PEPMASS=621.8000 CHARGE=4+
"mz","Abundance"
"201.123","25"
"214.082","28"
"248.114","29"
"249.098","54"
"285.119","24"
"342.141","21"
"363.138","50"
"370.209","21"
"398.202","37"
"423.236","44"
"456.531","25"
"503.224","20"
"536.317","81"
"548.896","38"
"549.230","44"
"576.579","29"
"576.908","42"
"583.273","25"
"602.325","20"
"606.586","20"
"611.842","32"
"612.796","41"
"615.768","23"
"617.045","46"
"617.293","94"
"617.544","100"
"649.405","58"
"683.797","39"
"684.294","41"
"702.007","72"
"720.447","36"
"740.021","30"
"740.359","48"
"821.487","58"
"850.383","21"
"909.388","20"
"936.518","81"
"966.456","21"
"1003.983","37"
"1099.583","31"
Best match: QHNPPSDRDAEHYDTAILFTR with an M+1 precursor (90%)
Chemical formula: C107H159N33O36
Calculated monoisotopic mass: 2482.1625 Da
Intensity explained: 67%
From protein: A disintegrin and metalloproteinase with thrombospondin motifs 1 (ADAMTS1, Q9UHI8)
Location: 338-358
Taxon: Homo sapiens
Residues whose order the peaks leave open: Q1-H2, P5-H12, F19-R21
Labelled peaks: 248.114 = b2-H2O | 249.098 = b2-NH3 | 363.138 = b3-NH3 | 423.236 = y3 | 536.317 = y4 | 615.768 = b11-NH3 2+ | 617.045 = p-H2O 4+ | 617.293 = p-NH3 4+ | 617.544 = p-NH3 4+ 13C | 649.405 = y5 | 683.797 = b12-H2O 2+ | 684.294 = b12-NH3 2+ | 702.007 = y18 3+ | 720.447 = y6 | 740.021 = y19 3+ | 740.359 = y19 3+ 13C | 821.487 = y7 | 909.388 = b16-NH3 2+ | 936.518 = y8 | 1003.983 = y17 2+ | 1099.583 = y9

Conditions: Biological source: Homo sapiens. Experimental condition: material: exosomes (extracellular vesicles) from AML blasts; clinical group: acute myeloid leukemia; method: LC-MS/MS, Q Exactive. The digestion used trypsin. Fragmented using HCD.